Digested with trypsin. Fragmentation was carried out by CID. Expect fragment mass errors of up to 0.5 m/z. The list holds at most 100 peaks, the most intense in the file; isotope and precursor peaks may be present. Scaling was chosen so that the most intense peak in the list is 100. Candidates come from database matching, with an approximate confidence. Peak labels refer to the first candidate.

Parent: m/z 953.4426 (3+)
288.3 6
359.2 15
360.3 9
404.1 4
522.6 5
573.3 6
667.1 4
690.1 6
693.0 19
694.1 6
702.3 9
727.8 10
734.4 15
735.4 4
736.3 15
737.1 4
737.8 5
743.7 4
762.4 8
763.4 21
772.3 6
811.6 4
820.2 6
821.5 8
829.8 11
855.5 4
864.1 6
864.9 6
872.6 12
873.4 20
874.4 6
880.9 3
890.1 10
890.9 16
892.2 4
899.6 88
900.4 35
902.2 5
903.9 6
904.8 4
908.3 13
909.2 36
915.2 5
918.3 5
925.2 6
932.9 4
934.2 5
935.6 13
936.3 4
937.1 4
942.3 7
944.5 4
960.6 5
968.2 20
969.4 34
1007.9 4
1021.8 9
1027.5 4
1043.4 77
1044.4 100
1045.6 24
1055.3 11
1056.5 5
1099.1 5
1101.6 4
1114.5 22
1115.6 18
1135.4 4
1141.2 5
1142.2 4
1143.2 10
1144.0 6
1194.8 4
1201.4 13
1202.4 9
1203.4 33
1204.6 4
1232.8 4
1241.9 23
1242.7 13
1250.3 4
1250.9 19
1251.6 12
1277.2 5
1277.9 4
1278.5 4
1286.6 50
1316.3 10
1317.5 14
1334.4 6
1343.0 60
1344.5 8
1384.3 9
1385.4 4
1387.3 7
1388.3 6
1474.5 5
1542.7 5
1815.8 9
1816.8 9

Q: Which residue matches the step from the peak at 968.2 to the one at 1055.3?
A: Between the peaks lies a gap of 87.1, matching serine (S), for which the residue mass is 87.0.

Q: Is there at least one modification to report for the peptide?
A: Yes, namely a TMT 6/10/11-plex tag on the N-terminus.

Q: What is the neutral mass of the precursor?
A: With 1.00728 as the proton mass, (m/z − 1.00728) × 3 = 2857.306 Da.

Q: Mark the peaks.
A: y2 +LR = 288.3; y3 +A = 359.2; y5 +TL = 573.3; y6 +E = 702.3; y9 +PDE = 1043.4; y10 +A = 1114.5; y11 +S = 1201.4; y12 +D = 1316.3; y14 +SA = 1474.5; y14++ = 737.8; b2 +[TMT6plex]-SS = 404.1; b5 +SNE = 734.4; b6 +S = 821.5; b7 +F = 968.2; b8 +S = 1055.3; b11++ +SNQ = 693.0; b12++ +S = 736.3; b13 +A = 1542.7; b14++ +D = 829.8; b15++ +S = 872.6; b16 +A = 1815.8; b16++ = 908.3; b20++ = 1143.2; b22++ +TL = 1250.9; b24++ +AL = 1343.0; b16-H2O++ = 899.6; b22-H2O++ or b22-NH3++ = 1241.9; b5 isotope = 735.4; b8 isotope = 1056.5; y10 isotope = 1115.6; y11 isotope = 1202.4; b16 isotope = 1816.8

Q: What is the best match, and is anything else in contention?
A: [TMT6plex]-SSSNESFSSNQSADSAPDEETLALR (prob. 0.99)

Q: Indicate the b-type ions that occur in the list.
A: b2, b5, b6, b7, b8, b11, b12, b13, b14, b15, b16, b20, b22 and b24.